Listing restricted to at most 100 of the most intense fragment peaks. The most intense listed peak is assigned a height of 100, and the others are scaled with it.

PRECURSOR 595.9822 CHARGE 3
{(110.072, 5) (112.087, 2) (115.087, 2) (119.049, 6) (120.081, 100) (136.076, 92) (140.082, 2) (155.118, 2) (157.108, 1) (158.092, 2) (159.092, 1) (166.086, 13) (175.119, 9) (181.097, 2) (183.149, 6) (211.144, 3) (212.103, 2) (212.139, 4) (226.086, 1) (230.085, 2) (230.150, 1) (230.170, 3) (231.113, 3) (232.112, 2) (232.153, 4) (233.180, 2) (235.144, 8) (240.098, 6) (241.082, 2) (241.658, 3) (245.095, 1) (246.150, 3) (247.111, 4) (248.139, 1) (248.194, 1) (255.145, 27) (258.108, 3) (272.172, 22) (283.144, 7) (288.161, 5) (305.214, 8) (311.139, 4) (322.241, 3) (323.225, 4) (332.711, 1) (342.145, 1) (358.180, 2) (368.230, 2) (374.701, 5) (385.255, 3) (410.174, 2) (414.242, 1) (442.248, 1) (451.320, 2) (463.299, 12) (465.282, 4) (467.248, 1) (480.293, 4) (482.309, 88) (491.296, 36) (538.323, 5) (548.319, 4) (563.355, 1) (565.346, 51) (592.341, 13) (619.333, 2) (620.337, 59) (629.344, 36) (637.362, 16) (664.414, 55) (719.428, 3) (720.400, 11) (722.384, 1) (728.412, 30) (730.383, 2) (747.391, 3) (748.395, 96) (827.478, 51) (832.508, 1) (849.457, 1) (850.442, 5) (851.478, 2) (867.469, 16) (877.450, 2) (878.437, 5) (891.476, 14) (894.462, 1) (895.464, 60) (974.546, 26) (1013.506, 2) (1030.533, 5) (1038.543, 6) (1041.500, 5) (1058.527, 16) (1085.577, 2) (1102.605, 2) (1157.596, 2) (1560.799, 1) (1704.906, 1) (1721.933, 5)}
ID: (tmtpro)-WEQFYVM(ox)PLPR (almost certain, 99%)
Molecular formula: C79[13C]7H125N17[15N]2O20S | Bond coverage: 10 of 10 | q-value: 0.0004 | From protein: Titin (TTN, A0A9F5I8Y1) | Protein's organism: Python bivittatus | Residues whose order the peaks leave open: none
Ion assignments: 175.119 (y1); 272.172 (y2); 385.255 (y3); 482.309 (y4); 241.658 (y4(2+)); 629.344 (y5); 728.412 (y6); 891.476 (y7); 1038.543 (y8); 491.296 (b1); 620.337 (b2); 748.395 (b3); 895.464 (b4); 1058.527 (b5); 1157.596 (b6); 157.108 (y1-H2O); 158.092 (y1-NH3); 255.145 (y2-NH3); 368.230 (y3-NH3); 465.282 (y4-NH3); 565.346 (y5-CH4SO); 664.414 (y6-CH4SO); 827.478 (y7-CH4SO); 974.546 (y8-CH4SO); 1102.605 (y9-CH4SO); 730.383 (b3-H2O); 877.450 (b4-H2O); 878.437 (b4-NH3); 1041.500 (b5-NH3); 463.299 (a1); 592.341 (a2); 720.400 (a3); 867.469 (a4); 1030.533 (a5); 183.149 (internal-PL-CO); 211.144 (internal-PL); 240.098 (internal-EQ-H2O); 245.095 (internal-M(ox)P); 247.111 (internal-VM(ox)); 258.108 (internal-EQ); 283.144 (internal-FY-CO); 311.139 (internal-FY); 358.180 (internal-M(ox)PL); 410.174 (internal-YVM(ox)); 112.087 (Imm-R-NH3); 120.081 (Imm-F); 136.076 (Imm-Y); 159.092 (Imm-W); 305.214 (intact tag)

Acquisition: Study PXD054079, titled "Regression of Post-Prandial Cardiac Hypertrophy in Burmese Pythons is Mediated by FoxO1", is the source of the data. Species of origin: Python bivittatus. Sample conditions: material: heart ventricle tissue; mixed: pooled feeding timepoints (TMT multiplex). The enzyme used for digestion was trypsin. Instrument: Q Exactive HF-X. Note that fragments of known charge are reported as if singly charged.